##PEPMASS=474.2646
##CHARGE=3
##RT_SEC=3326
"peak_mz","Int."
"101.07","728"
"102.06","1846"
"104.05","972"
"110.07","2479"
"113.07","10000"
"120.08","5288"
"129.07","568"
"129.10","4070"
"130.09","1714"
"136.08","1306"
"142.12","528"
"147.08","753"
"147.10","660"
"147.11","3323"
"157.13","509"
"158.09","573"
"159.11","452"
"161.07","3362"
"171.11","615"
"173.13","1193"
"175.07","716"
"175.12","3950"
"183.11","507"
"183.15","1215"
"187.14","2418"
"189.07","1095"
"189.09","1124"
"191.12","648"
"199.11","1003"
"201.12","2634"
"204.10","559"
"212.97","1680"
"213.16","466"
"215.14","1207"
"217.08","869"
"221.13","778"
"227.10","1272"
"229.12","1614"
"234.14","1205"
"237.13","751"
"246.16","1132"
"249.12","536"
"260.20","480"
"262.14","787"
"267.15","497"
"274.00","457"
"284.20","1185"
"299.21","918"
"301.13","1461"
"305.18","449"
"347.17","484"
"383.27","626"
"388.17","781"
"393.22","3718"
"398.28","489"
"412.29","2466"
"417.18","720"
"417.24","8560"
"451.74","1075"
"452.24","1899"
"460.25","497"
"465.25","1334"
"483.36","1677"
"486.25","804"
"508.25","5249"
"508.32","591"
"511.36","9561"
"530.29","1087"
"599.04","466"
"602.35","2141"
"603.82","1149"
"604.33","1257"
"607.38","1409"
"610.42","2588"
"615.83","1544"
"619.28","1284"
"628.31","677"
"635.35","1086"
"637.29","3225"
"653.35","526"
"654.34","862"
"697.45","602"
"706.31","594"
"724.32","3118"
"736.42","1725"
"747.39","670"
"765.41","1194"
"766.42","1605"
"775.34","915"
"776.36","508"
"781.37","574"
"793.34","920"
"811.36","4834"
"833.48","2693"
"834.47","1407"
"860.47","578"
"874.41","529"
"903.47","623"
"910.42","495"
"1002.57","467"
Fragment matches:
m/z 175.12: y1 +R
m/z 246.16: y2 +A
m/z 393.22: y3 +F
m/z 508.25: y4 +D
m/z 637.29: y5 +E
m/z 724.32: y6 +S
m/z 811.36: y7 +S
m/z 910.42: y8 +V
m/z 299.21: b3 +KGL
m/z 412.29: b4 +L
m/z 511.36: b5 +V
m/z 610.42: b6 +V
m/z 697.45: b7 +S
m/z 158.09: y1-NH3
m/z 619.28: y5-H2O
m/z 706.31: y6-H2O
m/z 793.34: y7-H2O
m/z 483.36: a5
m/z 284.20: internal-GLL
m/z 383.27: internal-GLLV
m/z 102.06: imm E
m/z 120.08: imm F
Candidate sequences: {"KGLLVVSSEDFAR": "99%"}
Modified residues: none; Chemical formula: C63H105N17O20; Theoretical neutral mass: 1419.7722 Da; Precursor error: -0.1 ppm; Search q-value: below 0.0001; Precursor neutral mass: 1419.772 Da; Order not fixed by the main ion series: K1-L3

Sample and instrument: The sample is from Bos taurus. Conditions of this sample: strain: German Holstein; material: kidney cortex and medulla; medium: total mixed ration, 15% crude protein. Protease: trypsin. MS instrument: Q Exactive HF.